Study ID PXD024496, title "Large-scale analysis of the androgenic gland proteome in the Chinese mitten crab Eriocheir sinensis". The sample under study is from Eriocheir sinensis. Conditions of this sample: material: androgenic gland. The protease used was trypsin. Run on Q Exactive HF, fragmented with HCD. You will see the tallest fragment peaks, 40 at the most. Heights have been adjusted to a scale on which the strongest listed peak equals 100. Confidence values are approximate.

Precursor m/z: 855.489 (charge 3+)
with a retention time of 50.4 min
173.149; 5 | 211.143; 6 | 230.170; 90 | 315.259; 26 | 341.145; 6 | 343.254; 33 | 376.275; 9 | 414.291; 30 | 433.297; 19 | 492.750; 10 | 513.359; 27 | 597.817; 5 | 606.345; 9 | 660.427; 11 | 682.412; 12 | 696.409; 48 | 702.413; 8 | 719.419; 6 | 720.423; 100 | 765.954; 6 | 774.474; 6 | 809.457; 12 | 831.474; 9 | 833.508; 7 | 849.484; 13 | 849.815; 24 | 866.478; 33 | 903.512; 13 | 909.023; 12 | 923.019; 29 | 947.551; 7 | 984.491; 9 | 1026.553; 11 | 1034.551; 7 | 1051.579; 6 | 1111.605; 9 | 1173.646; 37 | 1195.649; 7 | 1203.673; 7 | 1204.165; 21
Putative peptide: (+229.16)-IAVFNEMK(+229.16)PENIPW(+3.99)GK(+229.16)
Estimated confidence: fairly confident, 90%
Modifications: a TMT 6/10/11-plex tag on the N-terminus, a TMT 6/10/11-plex tag on K8, oxidation to kynurenine on W14 and a TMT 6/10/11-plex tag on K16
Chemical formula: C110[13C]12H193N24[15N]3O30S
Calculated monoisotopic mass: 2563.4441 Da
Matched intensity: 87%
Source protein: Glyceraldehyde-3-phosphate dehydrogenase (D7RF64)
Neutral mass: 2563.445 Da
Assigned peaks:
y4: 720.423
intact tag: 230.170
b8^2+: 696.409
y8: 1173.646
b1: 343.254
b11^2+: 866.478
b2: 414.291
b12^2+: 923.019
b3: 513.359
a1: 315.259
p-17^3+: 849.815
y2: 433.297
p-18^3+: 849.484
b6: 903.512
b10^2+: 809.457
y13^2+: 1026.553
b4: 660.427
y10^2+: 831.474
y15^2+: 1111.605
y1: 376.275
y3-17: 606.345
y4-18: 702.413
y6: 947.551
b7: 1034.551
y5: 833.508
y9^2+: 765.954
b5: 774.474
internal PEN: 341.145
internal IP: 211.143